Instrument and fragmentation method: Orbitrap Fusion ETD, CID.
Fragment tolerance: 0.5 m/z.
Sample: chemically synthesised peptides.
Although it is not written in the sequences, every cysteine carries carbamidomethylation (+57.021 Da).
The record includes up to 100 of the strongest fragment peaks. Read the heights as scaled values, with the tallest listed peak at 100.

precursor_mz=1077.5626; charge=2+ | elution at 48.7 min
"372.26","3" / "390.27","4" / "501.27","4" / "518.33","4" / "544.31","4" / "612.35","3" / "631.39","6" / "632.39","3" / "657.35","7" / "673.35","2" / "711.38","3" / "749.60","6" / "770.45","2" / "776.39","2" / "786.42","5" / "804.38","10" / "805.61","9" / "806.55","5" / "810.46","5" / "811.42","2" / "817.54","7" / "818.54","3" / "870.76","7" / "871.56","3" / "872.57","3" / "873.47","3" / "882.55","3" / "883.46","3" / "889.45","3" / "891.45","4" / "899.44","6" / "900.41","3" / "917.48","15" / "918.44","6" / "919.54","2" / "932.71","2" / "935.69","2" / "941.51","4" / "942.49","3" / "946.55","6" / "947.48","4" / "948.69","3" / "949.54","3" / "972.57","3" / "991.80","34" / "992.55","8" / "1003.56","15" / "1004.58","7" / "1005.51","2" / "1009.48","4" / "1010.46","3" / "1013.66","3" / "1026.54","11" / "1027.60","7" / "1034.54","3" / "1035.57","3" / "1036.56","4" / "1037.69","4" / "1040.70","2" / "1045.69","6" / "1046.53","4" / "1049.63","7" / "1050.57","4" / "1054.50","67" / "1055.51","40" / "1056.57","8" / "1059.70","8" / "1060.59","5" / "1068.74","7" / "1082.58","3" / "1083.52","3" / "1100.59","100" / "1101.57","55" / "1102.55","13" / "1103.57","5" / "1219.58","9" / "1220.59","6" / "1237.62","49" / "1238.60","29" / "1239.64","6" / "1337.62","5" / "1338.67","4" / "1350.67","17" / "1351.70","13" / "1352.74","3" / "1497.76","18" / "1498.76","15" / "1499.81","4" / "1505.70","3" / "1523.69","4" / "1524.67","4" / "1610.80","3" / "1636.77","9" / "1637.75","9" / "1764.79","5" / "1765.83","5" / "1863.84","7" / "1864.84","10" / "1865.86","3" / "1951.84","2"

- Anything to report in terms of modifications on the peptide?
  No modification to report.

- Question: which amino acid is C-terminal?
  Lysine (K)

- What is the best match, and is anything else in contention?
  GDLEEIFLHPGESVIQVSGK
Conf.: 99%

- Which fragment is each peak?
  372.26 y4-H2O; 390.27 y4; 501.27 y5-NH3; 518.33 y5; 544.31 b5; 631.39 y6; 657.35 b6; 776.39 a7; 786.42 b7-H2O; 804.38 b7; 817.54 y8; 818.54 y8 iso1; 889.45 a8; 899.44 b8-H2O; 917.48 b8; 918.44 b8 iso1; 946.55 y9; 947.48 y9 iso1; 991.80 y18^2; 1003.56 y10; 1004.58 y10 iso1; 1026.54 a9; 1036.56 b9-H2O; 1054.50 b9; 1055.51 b9 iso1; 1082.58 y11-H2O; 1083.52 y11-NH3; 1100.59 y11; 1101.57 y11 iso1; 1219.58 y12-H2O; 1237.62 y12; 1238.60 y12 iso1; 1337.62 b12; 1338.67 b12 iso1; 1350.67 y13; 1351.70 y13 iso1; 1497.76 y14; 1498.76 y14 iso1; 1505.70 b14-H2O; 1523.69 b14; 1524.67 b14 iso1; 1610.80 y15; 1636.77 b15; 1637.75 b15 iso1; 1764.79 b16; 1765.83 b16 iso1; 1863.84 b17; 1864.84 b17 iso1

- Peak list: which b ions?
  b5, b6, b7, b8, b9, b12, b14, b15, b16 and b17.

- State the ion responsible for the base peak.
  You are looking at y11 at m/z 1100.59, which corresponds to the last 11 residues (PGESVIQVSGK), charge 1+.

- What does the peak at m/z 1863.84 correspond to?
  For m/z 1863.84, the assignment is b17: the first 17 residues (GDLEEIFLHPGESVIQV), charge 1+.